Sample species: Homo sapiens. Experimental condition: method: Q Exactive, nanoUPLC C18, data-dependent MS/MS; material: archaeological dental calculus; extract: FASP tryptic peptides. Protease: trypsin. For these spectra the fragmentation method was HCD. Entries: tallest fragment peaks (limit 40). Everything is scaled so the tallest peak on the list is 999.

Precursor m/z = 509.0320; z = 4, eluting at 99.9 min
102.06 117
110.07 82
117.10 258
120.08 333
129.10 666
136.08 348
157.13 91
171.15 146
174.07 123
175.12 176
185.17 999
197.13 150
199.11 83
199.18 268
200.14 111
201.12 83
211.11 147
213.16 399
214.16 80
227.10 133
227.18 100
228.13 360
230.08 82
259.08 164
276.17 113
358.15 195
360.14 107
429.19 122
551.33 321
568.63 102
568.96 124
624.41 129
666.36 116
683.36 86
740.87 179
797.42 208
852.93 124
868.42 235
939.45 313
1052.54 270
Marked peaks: [(185.17, "a2"), (129.10, "y1-H2O"), (213.16, "b2"), (228.13, "int. VQ"), (120.08, "imm F"), (551.33, "y4"), (939.45, "y8"), (1052.54, "y9"), (868.42, "y7"), (797.42, "y14 2+"), (740.87, "y13 2+"), (852.93, "y15-NH3 2+"), (666.36, "y5"), (276.17, "y4 2+"), (200.14, "int. AK"), (683.36, "y12 2+"), (230.08, "int. DN")]
Ranking:
* LVVQIDNAKLASDDFRTK: near certain
Formula: C89H149N25O29
Protein match: Keratin, type I cuticular Ha3-I (KRT33A, O76009)
Residues: 127-144